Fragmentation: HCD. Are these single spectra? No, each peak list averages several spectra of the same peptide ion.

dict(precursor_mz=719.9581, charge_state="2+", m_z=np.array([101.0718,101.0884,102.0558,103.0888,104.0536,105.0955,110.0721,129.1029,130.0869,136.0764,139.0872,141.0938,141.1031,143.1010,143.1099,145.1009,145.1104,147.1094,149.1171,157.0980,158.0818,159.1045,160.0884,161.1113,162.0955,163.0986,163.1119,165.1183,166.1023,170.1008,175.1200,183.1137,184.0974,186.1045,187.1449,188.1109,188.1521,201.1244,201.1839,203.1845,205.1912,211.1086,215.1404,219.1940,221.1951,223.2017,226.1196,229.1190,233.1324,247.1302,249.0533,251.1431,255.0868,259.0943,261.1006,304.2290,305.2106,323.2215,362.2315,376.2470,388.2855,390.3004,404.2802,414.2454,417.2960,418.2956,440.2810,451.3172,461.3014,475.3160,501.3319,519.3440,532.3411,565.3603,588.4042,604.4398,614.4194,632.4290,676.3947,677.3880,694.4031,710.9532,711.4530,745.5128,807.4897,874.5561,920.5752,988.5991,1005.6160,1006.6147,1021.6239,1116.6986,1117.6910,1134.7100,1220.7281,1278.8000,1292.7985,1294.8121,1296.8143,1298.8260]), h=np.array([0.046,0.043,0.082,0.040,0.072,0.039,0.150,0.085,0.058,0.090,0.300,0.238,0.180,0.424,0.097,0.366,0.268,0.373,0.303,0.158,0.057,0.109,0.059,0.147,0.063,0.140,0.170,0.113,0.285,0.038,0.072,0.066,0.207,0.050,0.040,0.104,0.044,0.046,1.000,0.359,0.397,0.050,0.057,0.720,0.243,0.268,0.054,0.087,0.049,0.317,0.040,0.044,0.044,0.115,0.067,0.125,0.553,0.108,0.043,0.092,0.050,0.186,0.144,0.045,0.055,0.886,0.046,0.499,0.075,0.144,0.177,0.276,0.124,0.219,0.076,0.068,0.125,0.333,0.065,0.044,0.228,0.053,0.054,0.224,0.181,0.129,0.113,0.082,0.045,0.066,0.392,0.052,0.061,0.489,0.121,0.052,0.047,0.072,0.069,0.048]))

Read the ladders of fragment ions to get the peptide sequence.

The neutral mass calculated from the precursor m/z 719.9581 and charge 2+ is 1437.902 Da.

y series (read from the C-terminus; start 19.018, water plus a proton):
y1 451.3172: +432.2994 = K(+304.21)
y2 565.3603: +114.0431 = N
y3 694.4031: +129.0428 = E
y4 807.4897: +113.0866 = L/I
y5 920.5752: +113.0855 = L/I
y6 1021.6239: +101.0487 = T
Spacing between the final y ion and MH+: 417.29 = L/I with the terminal +304.21

The b series goes from the N-terminus, and its starting value is a proton (1.007):
b1 418.2956: +417.2883 = L/I with the terminal +304.21
b2 519.3440: +101.0484 = T
b3 632.4290: +113.0850 = L/I
b4 745.5128: +113.0838 = L/I
b5 874.5561: +129.0433 = E
b6 988.5991: +114.0430 = N
From the final b ion to the whole peptide (MH+ minus water): 432.30 = K(+304.21)

Peptide match (+304.21)-ITLIENK(+304.21); calc. mass 1437.902 Da. Telling L from I takes more than these masses.

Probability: 0.99
Fragment matches:
- 451.3172: y1 +K(+304.21)
- 565.3603: y2 +N
- 694.4031: y3 +E
- 807.4897: y4 +I
- 920.5752: y5 +L
- 1021.6239: y6 +T
- 418.2956: b1 +(+304.21)-I
- 519.3440: b2 +T
- 632.4290: b3 +L
- 745.5128: b4 +I
- 874.5561: b5 +E
- 988.5991: b6 +N
- 676.3947: y3-H2O
- 501.3319: b2-H2O
- 614.4194: b3-H2O
- 390.3004: a1
- 604.4398: a3
- 710.9532: prec-H2O 2+
- 711.4530: prec-NH3 2+
- 102.0558: immonium E
- 305.2106: cleaved tag
- 677.3880: y3-H2O isotope